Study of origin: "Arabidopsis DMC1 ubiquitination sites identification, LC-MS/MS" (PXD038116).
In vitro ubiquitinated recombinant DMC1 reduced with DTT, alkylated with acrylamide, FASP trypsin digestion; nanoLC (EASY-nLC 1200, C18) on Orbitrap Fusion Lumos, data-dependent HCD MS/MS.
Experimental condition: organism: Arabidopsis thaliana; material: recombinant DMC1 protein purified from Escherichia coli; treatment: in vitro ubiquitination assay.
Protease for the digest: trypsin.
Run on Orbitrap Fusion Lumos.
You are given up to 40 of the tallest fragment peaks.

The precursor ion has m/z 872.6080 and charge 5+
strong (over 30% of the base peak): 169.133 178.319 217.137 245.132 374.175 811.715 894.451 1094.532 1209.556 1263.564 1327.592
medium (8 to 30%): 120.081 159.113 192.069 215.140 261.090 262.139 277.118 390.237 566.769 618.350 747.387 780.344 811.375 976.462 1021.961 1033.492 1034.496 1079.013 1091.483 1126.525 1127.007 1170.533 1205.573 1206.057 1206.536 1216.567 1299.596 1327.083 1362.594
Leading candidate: LMEIAQQQHAQQQTAGADASAN(deam)NAKDDDVVDAEFEEVKDK
P(correct): 45%
Lower-ranked matches: LMEIAQQQHAQQQTAGADASANN(deam)AKDDDVVDAEFEEVKDK (confidence 30%)
Measured neutral mass: 4358.004 Da
Assignments for the leading candidate: 262.139 y2 | 390.237 y3 | 618.350 y5 | 747.387 y6 | 894.451 y7 | 1094.532 y9 | 1209.556 y10 | 976.462 y17++ | 1033.492 y18++ | 1126.525 y20++ | 780.344 y21+++ | 1327.083 y25++ | 1362.594 y26++ | 245.132 b2 | 374.175 b3 | 217.137 a2 | 261.090 internal ME | 277.118 internal EF | 120.081 imm F | 1327.592 y25++ 13C